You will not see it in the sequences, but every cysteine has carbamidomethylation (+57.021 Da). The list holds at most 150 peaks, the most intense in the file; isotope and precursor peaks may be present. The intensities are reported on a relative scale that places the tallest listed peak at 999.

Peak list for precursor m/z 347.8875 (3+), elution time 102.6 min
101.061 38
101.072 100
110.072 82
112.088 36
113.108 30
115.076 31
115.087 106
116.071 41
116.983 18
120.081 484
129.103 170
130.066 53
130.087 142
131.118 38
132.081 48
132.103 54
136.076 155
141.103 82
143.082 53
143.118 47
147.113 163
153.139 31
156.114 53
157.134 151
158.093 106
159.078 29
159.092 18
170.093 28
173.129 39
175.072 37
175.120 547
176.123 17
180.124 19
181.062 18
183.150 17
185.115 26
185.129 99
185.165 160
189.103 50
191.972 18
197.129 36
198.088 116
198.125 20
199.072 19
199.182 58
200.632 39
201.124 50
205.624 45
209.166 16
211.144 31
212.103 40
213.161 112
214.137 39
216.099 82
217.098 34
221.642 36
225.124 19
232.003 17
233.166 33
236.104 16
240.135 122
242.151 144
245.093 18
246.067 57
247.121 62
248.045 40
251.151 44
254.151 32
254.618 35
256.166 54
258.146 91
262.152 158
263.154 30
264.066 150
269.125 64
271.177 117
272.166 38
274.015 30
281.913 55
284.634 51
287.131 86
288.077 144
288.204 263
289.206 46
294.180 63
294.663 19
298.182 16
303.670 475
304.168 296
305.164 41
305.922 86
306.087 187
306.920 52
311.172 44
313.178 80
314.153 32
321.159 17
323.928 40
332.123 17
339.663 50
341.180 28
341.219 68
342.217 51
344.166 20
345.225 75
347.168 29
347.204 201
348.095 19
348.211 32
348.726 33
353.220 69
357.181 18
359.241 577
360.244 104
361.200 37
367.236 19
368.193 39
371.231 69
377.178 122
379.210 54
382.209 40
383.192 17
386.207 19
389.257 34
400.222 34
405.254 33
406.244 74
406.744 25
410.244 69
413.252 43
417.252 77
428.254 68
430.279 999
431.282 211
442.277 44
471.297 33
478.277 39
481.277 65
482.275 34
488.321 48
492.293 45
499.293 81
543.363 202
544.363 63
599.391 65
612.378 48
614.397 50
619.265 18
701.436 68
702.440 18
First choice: VLQSALAAIR
Posterior probability: 99%
Formula: C46H84N14O13; Theoretical neutral mass: 1040.6342 Da; Mass error: +6.2 ppm; Share of listed intensity explained: 38%; From protein: Interleukin enhancer-binding factor 2 (ILF2, Q12905); Precursor neutral mass: 1040.641 Da
Explained peaks:
m/z 101.072: imm. Q
m/z 112.088: imm. R-NH3
m/z 158.093: y1-NH3
m/z 175.120: y1
m/z 176.123: y1+i
m/z 180.124: y3(2+)
m/z 185.165: a2
m/z 213.161: b2
m/z 256.166: int(ALA)
m/z 271.177: y2-NH3
m/z 288.204: y2
m/z 289.206: y2+i
m/z 341.219: b3
m/z 342.217: y3-NH3
m/z 359.241: y3
m/z 360.244: y3+i
m/z 400.222: int(LQSA)
m/z 406.244: y8-H2O(2+)
m/z 406.744: y8-H2O(2+)+i
m/z 410.244: b4-H2O
m/z 413.252: y4-NH3
m/z 428.254: b4
m/z 430.279: y4
m/z 431.282: y4+i
m/z 471.297: a5
m/z 481.277: b5-H2O
m/z 499.293: b5
m/z 543.363: y5
m/z 544.363: y5+i
m/z 612.378: b6
m/z 614.397: y6
m/z 701.436: y7
m/z 702.440: y7+i

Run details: Species of origin: Homo sapiens. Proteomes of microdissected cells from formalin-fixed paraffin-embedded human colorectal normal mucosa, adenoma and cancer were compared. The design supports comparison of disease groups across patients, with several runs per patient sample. The sample: material: colorectal tissue, microdissected cells (FFPE); clinical group: cancer. Protease used: trypsin. The experiment used HCD for fragmentation.